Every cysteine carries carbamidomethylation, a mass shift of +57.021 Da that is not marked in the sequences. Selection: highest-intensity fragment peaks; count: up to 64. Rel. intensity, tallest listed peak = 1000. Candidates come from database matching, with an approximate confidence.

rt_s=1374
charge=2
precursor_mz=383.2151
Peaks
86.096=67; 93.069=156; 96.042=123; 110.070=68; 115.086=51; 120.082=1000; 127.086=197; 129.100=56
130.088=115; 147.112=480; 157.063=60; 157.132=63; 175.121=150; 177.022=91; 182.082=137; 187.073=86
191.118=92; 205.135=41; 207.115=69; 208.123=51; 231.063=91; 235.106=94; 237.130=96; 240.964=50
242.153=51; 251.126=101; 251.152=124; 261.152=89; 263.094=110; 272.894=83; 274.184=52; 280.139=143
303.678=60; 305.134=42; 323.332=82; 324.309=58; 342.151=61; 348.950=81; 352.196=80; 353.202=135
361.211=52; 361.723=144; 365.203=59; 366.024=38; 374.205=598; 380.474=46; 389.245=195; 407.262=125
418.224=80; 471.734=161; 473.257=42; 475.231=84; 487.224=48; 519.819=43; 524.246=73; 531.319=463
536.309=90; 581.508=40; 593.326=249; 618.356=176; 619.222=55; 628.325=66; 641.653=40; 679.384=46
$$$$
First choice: FSSAVVR, probability 90%
Modified residues: none
Elemental formula: C34H56N10O10
Calculated monoisotopic mass: 764.4181 Da
Intensity explained: 33%
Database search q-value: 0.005
Neutral mass: 764.416 Da
Labelled peaks:
175.121 → y1
274.184 → y2
531.319 → y5
618.356 → y6
235.106 → b2
207.115 → a2
374.205 → prec-H2O^2+
120.082 → Imm-F

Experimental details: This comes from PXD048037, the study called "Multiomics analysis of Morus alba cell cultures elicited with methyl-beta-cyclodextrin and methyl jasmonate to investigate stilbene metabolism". Taxonomy: Morus alba. Conditions of this sample: material: suspension culture cells; extract: total protein, phenol extraction, tryptic digest. Proteins were cut into peptides with trypsin. Instrument: 6550 iFunnel Q-TOF LC/MS, CID.